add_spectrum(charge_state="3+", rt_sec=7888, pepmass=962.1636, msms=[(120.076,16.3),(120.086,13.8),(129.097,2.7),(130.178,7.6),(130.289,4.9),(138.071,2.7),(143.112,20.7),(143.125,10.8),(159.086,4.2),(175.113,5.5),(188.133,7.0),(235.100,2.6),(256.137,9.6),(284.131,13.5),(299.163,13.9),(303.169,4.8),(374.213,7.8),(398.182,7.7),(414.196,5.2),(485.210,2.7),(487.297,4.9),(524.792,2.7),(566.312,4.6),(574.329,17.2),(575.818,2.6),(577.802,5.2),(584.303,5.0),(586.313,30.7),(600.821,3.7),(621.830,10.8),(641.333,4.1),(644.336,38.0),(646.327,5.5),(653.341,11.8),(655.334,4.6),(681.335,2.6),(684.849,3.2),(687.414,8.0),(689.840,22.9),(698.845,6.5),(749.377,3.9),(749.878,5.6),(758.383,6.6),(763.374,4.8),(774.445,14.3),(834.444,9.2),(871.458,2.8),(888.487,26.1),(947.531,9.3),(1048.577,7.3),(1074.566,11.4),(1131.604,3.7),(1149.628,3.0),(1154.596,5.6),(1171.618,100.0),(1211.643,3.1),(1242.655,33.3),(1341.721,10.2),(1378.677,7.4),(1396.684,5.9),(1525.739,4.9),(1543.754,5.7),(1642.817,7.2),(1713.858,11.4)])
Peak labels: 374.213 (y3 +AQR), 487.297 (y4 +L), 574.329 (y5 +S), 687.414 (y6 +L), 774.445 (y7 +S), 888.487 (y8 +N), 1074.566 (y9 +W), 1171.618 (y10 +P), 586.313 (y10^2+), 1242.655 (y11 +A), 621.830 (y11^2+), 1341.721 (y12 +V), 414.196 (b3 +(cam)-LQD), 584.303 (b5 +GL), 834.444 (b7 +LH), 947.531 (b8 +I), 1048.577 (b9 +T), 524.792 (b9^2+), 1149.628 (b10 +T), 655.334 (b11^2+ +C(cam)), 1396.684 (b12 +S), 698.845 (b12^2+), 1543.754 (b13 +F), 1642.817 (b14 +V), 1713.858 (b15 +A), 871.458 (y8-NH3), 1154.596 (y10-NH3), 577.802 (y10-NH3^2+), 1131.604 (b10-H2O), 566.312 (b10-H2O^2+), 646.327 (b11-H2O^2+), 1378.677 (b12-H2O), 689.840 (b12-H2O^2+), 1525.739 (b13-H2O), 763.374 (b13-H2O^2+), 398.182 (internal PWN), 485.210 (internal PWNS)
Peptide matches:
- (cam)-LQDGLLHITTC(cam)SFVAPWNSLSLAQR - 60%
Neutral mass: 2883.469 Da

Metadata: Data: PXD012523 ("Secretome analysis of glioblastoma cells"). organism=Homo sapiens. Recorded for this sample: strain: LN308 glioblastoma cell line; material: conditioned medium (secretome); medium: serum-free DMEM; extract: ethanol-precipitated proteins, tryptic digest. Enzyme: trypsin. The fragmentation method was HCD, and the measurements were made on Q Exactive.